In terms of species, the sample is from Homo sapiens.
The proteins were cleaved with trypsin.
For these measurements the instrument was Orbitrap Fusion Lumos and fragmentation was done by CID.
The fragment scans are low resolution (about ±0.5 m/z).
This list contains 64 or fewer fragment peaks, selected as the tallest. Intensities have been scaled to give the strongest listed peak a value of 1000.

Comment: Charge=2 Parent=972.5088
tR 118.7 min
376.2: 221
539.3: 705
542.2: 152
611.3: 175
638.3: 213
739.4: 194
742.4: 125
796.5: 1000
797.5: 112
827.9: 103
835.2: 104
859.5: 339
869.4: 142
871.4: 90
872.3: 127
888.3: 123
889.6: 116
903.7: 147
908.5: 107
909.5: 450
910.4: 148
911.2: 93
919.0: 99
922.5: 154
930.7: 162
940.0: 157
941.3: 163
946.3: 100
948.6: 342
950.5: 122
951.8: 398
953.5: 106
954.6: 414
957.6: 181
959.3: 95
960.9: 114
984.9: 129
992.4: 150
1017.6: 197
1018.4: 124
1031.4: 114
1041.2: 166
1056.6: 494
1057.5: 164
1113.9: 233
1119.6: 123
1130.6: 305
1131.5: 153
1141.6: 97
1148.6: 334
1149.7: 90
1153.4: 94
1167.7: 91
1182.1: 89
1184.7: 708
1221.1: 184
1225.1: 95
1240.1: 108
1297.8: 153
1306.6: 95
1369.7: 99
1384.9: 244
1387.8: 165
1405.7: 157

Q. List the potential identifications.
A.
1. EAGGNMSIQFLGTVYK[TMT6plex], probability 0.99

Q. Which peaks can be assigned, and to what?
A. [(376.2, "y(1) +K[TMT6plex]"), (539.3, "y(2) +Y"), (638.3, "y(3) +V"), (739.4, "y(4) +T"), (796.5, "y(5) +G"), (909.5, "y(6) +L"), (1056.6, "y(7) +F"), (1184.7, "y(8) +Q"), (1297.8, "y(9) +I"), (1384.9, "y(10) +S"), (888.3, "b(9)"), (1148.6, "b(11) +FL"), (1306.6, "b(13) +GT"), (1405.7, "b(14) +V"), (542.2, "b(6)-18"), (742.4, "b(8)-18"), (871.4, "b(9)-17"), (1130.6, "b(11)-18"), (797.5, "y(5) isotope"), (910.4, "y(6) isotope"), (1057.5, "y(7) isotope"), (1149.7, "b(11) isotope")]

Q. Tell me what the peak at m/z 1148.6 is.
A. Peak at m/z 1148.6, assigned b(11): the first 11 residues (EAGGNMSIQFL), charge 1+.

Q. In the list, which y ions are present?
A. y1, y2, y3, y4, y5, y6, y7, y8, y9 and y10.